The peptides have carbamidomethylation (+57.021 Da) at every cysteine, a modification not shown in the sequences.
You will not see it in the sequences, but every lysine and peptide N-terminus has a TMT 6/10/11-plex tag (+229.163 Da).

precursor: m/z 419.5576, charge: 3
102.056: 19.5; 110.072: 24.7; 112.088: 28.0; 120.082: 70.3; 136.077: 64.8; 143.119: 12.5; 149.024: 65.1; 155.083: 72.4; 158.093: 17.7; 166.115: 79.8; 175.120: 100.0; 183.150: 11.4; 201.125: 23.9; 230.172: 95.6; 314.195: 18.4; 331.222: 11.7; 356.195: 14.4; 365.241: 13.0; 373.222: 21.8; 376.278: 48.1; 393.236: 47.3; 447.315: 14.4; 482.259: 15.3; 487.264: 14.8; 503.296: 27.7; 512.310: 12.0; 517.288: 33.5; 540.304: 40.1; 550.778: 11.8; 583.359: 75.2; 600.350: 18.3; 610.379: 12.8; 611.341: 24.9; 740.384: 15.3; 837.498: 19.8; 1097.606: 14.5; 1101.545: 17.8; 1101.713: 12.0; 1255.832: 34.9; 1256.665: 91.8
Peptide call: YFAEADRR (very high, 99%)
Molecular formula: C53[13C]4H86N15[15N]O16
Theoretical neutral mass: 1255.6512 Da
Explained intensity: 57%
Bonds covered: 6 of 7
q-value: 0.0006
Source protein: Small ribosomal subunit protein uS4 (rpsD, Q0K644)
Protein positions: 76-83
Species: Cupriavidus necator
Residues whose order the peaks leave open: A5-D6
Annotation: {"102.056": "immonium E", "112.088": "immonium R-NH3", "120.082": "immonium F", "136.077": "immonium Y", "158.093": "y1-NH3+", "166.115": "y2++", "175.120": "y1+", "230.172": "tag ion", "314.195": "y2-NH3+", "331.222": "y2+", "365.241": "a1+", "393.236": "b1+", "512.310": "a2+", "517.288": "y4+", "540.304": "b2+", "611.341": "b3+", "740.384": "b4+", "1256.665": "prec+"}

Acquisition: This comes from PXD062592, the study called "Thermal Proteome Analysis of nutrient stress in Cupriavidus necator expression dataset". Sample species: Cupriavidus necator H16. Recorded for this sample: strain: H16; material: cells. The proteins had been digested by trypsin. Instrument for these spectra: Q Exactive. Multiply charged fragments may be listed at their singly charged m/z, since the data were charge-deconvoluted.